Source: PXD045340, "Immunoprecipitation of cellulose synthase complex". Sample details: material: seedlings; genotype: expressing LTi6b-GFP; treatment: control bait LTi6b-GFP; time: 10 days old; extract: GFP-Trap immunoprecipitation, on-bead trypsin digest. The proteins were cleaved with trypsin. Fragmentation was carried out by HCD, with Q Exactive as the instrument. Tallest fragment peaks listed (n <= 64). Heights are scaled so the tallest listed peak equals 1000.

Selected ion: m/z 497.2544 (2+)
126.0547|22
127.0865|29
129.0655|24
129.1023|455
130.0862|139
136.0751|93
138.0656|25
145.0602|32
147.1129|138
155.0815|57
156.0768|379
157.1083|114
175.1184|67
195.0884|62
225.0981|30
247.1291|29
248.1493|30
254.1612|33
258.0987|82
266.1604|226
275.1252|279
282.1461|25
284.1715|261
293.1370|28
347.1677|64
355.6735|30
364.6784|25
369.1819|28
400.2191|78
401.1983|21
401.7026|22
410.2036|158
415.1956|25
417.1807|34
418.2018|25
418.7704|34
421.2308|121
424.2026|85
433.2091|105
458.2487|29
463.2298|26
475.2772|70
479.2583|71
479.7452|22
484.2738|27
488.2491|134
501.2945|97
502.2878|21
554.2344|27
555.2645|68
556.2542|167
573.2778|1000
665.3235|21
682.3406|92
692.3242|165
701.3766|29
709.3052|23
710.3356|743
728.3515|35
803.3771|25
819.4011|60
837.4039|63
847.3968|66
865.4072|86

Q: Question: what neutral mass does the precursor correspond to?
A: Using (m/z − 1.00728) × 2, the mass is 992.494 Da.

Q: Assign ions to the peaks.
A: 147.1129 y1 +K, 284.1715 y2 +H, 421.2308 y3 +H, 837.4039 y7, 254.1612 b2 +RP, 458.2487 b4 +GF, 573.2778 b5 +D, 710.3356 b6 +H, 355.6735 b6 2+, 847.3968 b7 +H, 424.2026 b7 2+, 129.1023 y1-H2O, 130.0862 y1-NH3, 266.1604 y2-H2O, 555.2645 b5-H2O, 556.2542 b5-NH3, 692.3242 b6-H2O, 415.1956 b7-H2O 2+, 682.3406 a6, 819.4011 a7, 488.2491 precursor-H2O 2+, 127.0865 int PG-CO, 155.0815 int PG, 247.1291 int HH-CO, 275.1252 int HH, 554.2344 int PGFDH

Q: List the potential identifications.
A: RPGFDHHK (prob. 0.99)

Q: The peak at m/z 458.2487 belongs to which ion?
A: The ion at m/z 458.2487 is b4, corresponding to the first 4 residues (RPGF), charge 1+.

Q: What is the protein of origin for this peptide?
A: Cellulose synthase A catalytic subunit 5 [UDP-forming] (CESA5, Q8L778), residues 518 to 525 (not unique: other genes encoding it, 11).

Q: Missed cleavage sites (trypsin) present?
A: There are none.

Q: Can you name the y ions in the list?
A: y1, y2, y3 and y7.